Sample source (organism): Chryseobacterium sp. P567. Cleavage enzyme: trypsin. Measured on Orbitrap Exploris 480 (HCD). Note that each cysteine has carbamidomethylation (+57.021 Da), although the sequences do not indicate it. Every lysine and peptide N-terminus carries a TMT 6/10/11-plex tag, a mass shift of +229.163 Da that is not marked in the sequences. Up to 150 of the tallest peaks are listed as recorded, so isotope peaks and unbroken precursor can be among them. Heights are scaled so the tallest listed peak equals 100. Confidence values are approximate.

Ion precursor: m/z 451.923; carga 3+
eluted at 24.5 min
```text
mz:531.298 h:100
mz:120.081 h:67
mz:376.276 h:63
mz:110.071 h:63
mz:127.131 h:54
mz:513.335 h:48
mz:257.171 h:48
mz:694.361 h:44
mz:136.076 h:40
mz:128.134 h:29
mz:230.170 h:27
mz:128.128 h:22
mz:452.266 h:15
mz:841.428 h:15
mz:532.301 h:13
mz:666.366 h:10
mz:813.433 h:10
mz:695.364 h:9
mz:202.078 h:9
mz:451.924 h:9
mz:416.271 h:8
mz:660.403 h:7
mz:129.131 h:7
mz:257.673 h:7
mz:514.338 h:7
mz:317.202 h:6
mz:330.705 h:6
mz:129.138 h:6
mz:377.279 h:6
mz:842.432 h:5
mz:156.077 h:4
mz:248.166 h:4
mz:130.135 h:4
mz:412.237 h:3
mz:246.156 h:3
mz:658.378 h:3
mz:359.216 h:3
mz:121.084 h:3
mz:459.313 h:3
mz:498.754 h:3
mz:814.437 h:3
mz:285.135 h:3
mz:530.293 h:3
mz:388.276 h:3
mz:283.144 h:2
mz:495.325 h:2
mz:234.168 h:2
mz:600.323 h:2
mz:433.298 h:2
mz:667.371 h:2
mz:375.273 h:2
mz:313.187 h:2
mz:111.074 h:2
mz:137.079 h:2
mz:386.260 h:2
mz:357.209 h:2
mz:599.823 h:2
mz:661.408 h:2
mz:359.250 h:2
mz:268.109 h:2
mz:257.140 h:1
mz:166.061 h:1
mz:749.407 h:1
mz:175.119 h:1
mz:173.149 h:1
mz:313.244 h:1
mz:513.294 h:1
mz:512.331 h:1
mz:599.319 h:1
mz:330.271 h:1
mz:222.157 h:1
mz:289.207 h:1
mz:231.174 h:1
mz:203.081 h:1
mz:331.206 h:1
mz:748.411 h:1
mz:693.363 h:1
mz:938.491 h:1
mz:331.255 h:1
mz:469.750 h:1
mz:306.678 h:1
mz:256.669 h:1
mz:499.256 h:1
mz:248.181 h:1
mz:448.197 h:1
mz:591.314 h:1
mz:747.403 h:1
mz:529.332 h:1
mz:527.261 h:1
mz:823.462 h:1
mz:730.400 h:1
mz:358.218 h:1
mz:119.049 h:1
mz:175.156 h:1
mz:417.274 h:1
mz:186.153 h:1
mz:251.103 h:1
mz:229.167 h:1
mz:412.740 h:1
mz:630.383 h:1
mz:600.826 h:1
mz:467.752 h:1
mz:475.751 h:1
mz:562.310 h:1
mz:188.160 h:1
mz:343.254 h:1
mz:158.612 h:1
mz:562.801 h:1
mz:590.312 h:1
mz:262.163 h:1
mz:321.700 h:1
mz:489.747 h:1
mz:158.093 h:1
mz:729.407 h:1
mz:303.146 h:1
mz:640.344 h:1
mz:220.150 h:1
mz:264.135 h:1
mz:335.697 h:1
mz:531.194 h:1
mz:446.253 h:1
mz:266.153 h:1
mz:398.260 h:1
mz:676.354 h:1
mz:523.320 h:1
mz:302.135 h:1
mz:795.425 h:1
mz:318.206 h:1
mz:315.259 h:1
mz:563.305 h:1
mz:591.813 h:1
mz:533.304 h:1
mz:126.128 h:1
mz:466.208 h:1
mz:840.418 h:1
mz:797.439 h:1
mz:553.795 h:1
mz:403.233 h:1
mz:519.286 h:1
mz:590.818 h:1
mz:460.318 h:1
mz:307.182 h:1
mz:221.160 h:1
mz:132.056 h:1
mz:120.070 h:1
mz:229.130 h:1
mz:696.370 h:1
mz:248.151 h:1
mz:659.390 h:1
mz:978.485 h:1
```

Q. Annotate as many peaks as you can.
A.
110.07 H immonium
111.07 H immonium isotope
120.08 F immonium
121.08 F immonium isotope
126.13 reporter
127.13 reporter
128.13 reporter
128.13 reporter
129.13 reporter
129.14 reporter
130.14 reporter
136.08 Y immonium
137.08 Y immonium isotope
230.17 cleaved tag
231.17 cleaved tag isotope
257.14 FH-CO internal
257.17 y2++
257.67 y2++ isotope
285.14 FH internal
289.21 a1
317.20 b1
318.21 b1 isotope
330.71 y3++
331.21 y3++ isotope
359.25 y1-NH3
376.28 y1
377.28 y1 isotope
388.28 a2
398.26 b2-H2O
412.24 y4++
412.74 y4++ isotope
416.27 b2
417.27 b2 isotope
446.25 prec-NH3+++
448.20 YFH internal
451.92 prec+++
469.75 y5++
489.75 b6++
495.33 y2-H2O
513.34 y2
514.34 y2 isotope
519.29 y6++
531.30 b3
532.30 b3 isotope
533.30 b3 2nd isotope
660.40 y3
661.41 y3 isotope
666.37 a4
667.37 a4 isotope
676.35 b4-H2O
694.36 b4
695.36 b4 isotope
696.37 b4 2nd isotope
813.43 a5
814.44 a5 isotope
823.46 y4
841.43 b5
842.43 b5 isotope
938.49 y5
978.49 b6

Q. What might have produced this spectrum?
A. SVDYFHK
Certainty: 99%

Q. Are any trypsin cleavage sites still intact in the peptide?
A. No, none.